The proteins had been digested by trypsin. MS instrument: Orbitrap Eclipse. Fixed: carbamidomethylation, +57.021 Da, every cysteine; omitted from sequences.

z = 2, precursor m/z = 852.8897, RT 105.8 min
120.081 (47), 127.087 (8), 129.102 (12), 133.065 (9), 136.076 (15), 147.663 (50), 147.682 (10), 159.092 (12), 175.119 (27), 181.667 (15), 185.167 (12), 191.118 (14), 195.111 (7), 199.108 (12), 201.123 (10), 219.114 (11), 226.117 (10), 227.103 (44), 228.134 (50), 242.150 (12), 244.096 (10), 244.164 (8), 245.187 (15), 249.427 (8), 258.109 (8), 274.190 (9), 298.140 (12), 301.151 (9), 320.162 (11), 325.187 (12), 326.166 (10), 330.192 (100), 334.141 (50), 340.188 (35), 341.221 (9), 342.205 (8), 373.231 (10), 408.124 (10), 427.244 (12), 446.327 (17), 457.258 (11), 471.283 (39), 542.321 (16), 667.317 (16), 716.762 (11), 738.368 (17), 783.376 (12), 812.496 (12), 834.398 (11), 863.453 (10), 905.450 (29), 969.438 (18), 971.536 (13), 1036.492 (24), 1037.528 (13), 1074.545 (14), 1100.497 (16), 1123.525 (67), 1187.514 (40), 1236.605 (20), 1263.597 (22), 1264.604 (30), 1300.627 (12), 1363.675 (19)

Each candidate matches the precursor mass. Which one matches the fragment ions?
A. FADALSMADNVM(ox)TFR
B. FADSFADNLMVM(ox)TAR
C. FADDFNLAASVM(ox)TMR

Option A. Ion types: b and y; matched: 8 for A, 3 for B and 3 for C.

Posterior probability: 0.98
Interpreted peaks: imm(F) (120.081), y1 (175.119), a2 (191.118), b2 (219.114), b3 (334.141), y6 (783.376), y8-CH4SO (905.450), y8 (969.438), y9-CH4SO (1036.492), y9 (1100.497), y10-CH4SO (1123.525), y10 (1187.514), y11-CH4SO (1236.605), y11 (1300.627)